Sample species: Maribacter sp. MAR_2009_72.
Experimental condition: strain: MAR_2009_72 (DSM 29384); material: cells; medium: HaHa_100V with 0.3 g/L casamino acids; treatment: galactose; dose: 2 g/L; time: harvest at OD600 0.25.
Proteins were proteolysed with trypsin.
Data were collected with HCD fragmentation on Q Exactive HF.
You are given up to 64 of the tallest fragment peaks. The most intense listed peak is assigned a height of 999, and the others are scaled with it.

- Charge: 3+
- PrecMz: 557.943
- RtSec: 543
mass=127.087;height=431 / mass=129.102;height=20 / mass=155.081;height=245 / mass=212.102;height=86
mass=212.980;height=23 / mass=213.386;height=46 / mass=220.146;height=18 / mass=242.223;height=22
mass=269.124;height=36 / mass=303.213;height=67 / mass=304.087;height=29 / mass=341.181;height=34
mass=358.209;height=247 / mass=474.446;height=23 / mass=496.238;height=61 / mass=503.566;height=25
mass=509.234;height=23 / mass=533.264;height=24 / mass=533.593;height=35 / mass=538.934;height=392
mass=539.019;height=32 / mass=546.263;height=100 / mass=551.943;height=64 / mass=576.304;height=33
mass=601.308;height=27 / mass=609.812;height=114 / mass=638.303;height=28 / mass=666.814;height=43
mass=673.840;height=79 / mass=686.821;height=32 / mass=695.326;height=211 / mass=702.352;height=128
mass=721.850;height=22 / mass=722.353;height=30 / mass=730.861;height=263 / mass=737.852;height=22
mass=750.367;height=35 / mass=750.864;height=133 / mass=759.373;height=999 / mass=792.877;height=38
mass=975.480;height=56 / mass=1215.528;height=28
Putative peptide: GPGGGQSRPSNTTGDRK
Estimated confidence: 0.99
Mods: none
Formula: C65H110N26O26
Monoisotopic mass: 1670.8085 Da
Cleavages seen: 9 of 16
Specificity: one end was not made by the enzyme
Order taken from the database: S7-R8, P9-T12, T13-D15, R16-K17
Fragment annotation: 127.087 -> a2, 129.102 -> y1-H2O, 155.081 -> b2, 212.102 -> b3, 269.124 -> b4, 303.213 -> y2, 538.934 -> y16³⁺, 551.943 -> prec-H2O³⁺, 576.304 -> y5, 609.812 -> y11²⁺, 673.840 -> y12²⁺, 702.352 -> y13²⁺, 721.850 -> y14-H2O²⁺, 722.353 -> y14-NH3²⁺, 730.861 -> y14²⁺, 750.367 -> y15-H2O²⁺, 750.864 -> y15-NH3²⁺, 759.373 -> y15²⁺, 975.480 -> y9